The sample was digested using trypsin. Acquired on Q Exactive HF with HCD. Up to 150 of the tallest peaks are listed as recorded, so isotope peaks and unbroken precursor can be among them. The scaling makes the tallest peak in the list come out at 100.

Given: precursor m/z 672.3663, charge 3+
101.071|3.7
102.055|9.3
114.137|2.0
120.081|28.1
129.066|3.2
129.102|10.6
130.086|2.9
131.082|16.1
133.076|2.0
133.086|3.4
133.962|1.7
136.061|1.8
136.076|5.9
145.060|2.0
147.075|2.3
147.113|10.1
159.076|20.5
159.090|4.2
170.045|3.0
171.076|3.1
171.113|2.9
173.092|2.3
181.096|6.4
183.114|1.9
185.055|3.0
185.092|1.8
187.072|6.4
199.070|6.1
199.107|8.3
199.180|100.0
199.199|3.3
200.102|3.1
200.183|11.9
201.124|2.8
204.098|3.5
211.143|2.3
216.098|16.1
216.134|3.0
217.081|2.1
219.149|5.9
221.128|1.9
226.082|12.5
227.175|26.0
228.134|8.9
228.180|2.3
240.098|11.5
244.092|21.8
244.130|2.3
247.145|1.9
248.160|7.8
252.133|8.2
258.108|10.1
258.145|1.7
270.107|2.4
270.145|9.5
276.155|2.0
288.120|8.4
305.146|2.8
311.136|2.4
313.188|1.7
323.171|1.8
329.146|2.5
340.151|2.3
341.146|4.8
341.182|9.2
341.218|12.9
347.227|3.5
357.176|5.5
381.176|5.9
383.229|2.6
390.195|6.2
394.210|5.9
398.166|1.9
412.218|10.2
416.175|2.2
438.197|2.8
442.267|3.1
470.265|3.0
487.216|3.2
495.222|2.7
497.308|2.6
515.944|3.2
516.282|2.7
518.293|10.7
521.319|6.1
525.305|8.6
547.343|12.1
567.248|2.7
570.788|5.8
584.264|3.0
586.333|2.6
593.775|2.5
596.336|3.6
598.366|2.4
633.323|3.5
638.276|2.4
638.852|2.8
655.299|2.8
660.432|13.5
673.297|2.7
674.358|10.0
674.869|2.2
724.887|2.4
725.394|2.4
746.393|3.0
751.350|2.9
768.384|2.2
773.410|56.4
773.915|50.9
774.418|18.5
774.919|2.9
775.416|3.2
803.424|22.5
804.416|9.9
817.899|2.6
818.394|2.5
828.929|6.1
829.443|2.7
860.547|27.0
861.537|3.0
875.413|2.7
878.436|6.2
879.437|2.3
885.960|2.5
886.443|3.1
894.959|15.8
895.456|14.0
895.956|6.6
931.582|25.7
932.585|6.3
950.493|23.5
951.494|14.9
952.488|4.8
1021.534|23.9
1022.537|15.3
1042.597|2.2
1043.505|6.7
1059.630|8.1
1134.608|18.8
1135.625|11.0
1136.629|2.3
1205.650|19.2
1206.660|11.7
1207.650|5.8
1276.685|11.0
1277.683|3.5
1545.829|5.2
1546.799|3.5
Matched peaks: 147.113 -> y1+, 276.155 -> y2+, 390.195 -> y3+, 518.293 -> y4+, 633.323 -> y5+, 746.393 -> y6+, 803.424 -> y7+, 950.493 -> y8+, 1021.534 -> y9+, 1134.608 -> y10+, 1205.650 -> y11+, 1276.685 -> y12+, 638.852 -> y12++, 674.358 -> y13++, 724.887 -> y14++, 1545.829 -> y15+, 773.410 -> y15++, 894.959 -> y17++, 227.175 -> b2+, 341.218 -> b3+, 470.265 -> b4+, 129.102 -> y1-H2O+, 130.086 -> y1-NH3+, 258.145 -> y2-H2O+, 828.929 -> y16-H2O++, 885.960 -> y17-H2O++, 886.443 -> y17-NH3++, 199.180 -> a2+, 442.267 -> a4+, 171.113 -> int. GL, 173.092 -> int. TA, 181.096 -> int. PT-H2O, 199.107 -> int. PT, 216.098 -> int. NE-CO, 216.134 -> int. DK-CO, 226.082 -> int. NE-H2O, 228.134 -> int. IN, 244.092 -> int. NE, 244.130 -> int. DK, 252.133 -> int. PTA-H2O, 270.145 -> int. PTA, 341.146 -> int. NEP, 341.182 -> int. PTAA, 357.176 -> int. INE, 412.218 -> int. PTAAA, 487.216 -> int. DKNE, 525.305 -> int. PTAAAL, 102.055 -> imm(E), 120.081 -> imm(F), 200.183 -> a2+ iso1, 228.180 -> b2+ iso1, 725.394 -> y14++ iso1, 773.915 -> y15++ iso1, 774.418 -> y15++ iso2, 774.919 -> y15++ iso3, 895.456 -> y17++ iso1, 895.956 -> y17++ iso2, 951.494 -> y8+ iso1, 1022.537 -> y9+ iso1, 1206.660 -> y11+ iso1, 1277.683 -> y12+ iso1
Leading candidate: IINEPTAAALAFGLDKNEK, 99%
Modifications: none
Molecular formula: C90H147N23O29
Theoretical neutral mass: 2014.0735 Da
Backbone bonds with an ion: 17 of 18
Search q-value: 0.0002
Neutral mass: 2014.077 Da
Order taken from the database: none